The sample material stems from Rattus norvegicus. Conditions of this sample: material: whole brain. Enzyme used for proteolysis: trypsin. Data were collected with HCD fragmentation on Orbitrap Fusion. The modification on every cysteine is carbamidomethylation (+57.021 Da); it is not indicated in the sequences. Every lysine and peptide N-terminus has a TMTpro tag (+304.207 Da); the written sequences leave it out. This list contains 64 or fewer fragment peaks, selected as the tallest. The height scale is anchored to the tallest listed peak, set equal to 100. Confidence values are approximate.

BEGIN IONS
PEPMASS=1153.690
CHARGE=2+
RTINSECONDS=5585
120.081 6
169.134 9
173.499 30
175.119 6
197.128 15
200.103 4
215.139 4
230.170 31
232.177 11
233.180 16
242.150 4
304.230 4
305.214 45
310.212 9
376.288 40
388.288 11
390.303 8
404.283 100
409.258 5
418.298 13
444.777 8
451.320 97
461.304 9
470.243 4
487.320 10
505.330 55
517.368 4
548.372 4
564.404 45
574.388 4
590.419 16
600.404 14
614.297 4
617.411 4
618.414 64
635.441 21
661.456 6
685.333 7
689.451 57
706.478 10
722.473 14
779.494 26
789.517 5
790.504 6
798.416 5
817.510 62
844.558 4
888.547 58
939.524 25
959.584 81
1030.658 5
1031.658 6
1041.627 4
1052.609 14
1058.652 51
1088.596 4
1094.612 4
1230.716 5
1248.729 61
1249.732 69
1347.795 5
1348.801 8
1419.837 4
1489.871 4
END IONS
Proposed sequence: VTLAQAAVPVLCGSALK [near certain, 99%]
Modified residues: only the fixed ones
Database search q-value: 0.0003
Source protein: Ribosome-releasing factor 2, mitochondrial (Gfm2, Q5BJP6)
Fragment annotation:
int(VP-28)	169.13
int(VP)	197.13
int(AQ)	200.10
int(TL)	215.14
int(AAV)	242.15
intact tag	305.21
int(PVL)	310.21
a(1)	376.29
b(1)	404.28
y(1)	451.32
int(PVLC)	470.24
b(2)-18	487.32
b(2)	505.33
y(2)	564.40
a(3)	590.42
b(3)-18	600.40
int(PVLCGS)	614.30
b(3)	618.41
y(3)	635.44
a(4)	661.46
b(4)	689.45
y(4)	722.47
y(5)	779.49
a(5)	789.52
b(5)	817.51
b(6)	888.55
y(6)	939.52
b(7)	959.58
a(8)	1030.66
a(8) 13C	1031.66
b(8)-17	1041.63
y(7)	1052.61
b(8)	1058.65
y(9)-18	1230.72
y(9)	1248.73
y(9) 13C	1249.73
y(10)	1347.80
y(10) 13C	1348.80
y(12)	1489.87